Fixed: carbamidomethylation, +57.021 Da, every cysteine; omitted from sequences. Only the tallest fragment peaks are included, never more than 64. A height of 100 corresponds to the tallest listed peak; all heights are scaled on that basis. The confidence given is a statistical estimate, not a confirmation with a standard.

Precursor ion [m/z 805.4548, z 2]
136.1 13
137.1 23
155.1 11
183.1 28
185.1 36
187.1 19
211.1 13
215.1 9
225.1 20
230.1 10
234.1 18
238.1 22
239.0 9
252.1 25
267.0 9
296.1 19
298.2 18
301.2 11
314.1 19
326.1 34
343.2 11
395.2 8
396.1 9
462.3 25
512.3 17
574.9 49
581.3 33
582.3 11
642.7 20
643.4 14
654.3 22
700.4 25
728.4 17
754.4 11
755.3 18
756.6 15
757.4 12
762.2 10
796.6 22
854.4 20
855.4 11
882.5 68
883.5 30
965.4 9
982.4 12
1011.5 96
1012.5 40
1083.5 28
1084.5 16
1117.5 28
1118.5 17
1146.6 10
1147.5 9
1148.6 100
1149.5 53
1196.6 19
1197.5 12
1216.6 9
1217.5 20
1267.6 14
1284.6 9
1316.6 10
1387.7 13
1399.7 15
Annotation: 185.1 y1 +R[+10.0083] | 512.3 y4 +TLL | 754.4 y6 +LE | 882.5 y8 +GA | 1011.5 y9 +E | 1148.6 y10 +H | 574.9 y10²⁺ | 1284.6 y11 +K[+8.0142] | 1399.7 y12 +D | 211.1 b2 +PL | 326.1 b3 +D | 462.3 b4 +K[+8.0142] | 728.4 b6 +HE | 581.3 b5-H2O | 183.1 a2 | 298.2 y2 or a3 | 700.4 y12²⁺ or a6 | 796.6 precursor-H2O²⁺ | 883.5 y8 iso1 | 1012.5 y9 iso1 | 1149.5 y10 iso1
Peptide call: PLDK[+8.0142]HEGALETLLR[+10.0083]
Est. probability: 99%
PTMs: a heavy SILAC label on K4 and a heavy SILAC label on R14; Chemical formula: C58[13C]12H118N14[15N]6O22; Theoretical neutral mass: 1608.8954 Da; Cleavages seen: 8 of 13; Protein: Programmed cell death 6-interacting protein (PDCD6IP, Q8WUM4); Residues: 57-70; Taxon: Homo sapiens; Order not fixed by the main ion series: P1-L2, G7-A8, L9-E10, T11-L13

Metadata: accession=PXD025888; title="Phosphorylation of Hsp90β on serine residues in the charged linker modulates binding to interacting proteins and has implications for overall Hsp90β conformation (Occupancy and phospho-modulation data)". Source species: Homo sapiens. The mass spectrometer was Orbitrap Fusion. The fragment scans are low resolution (about ±0.5 m/z).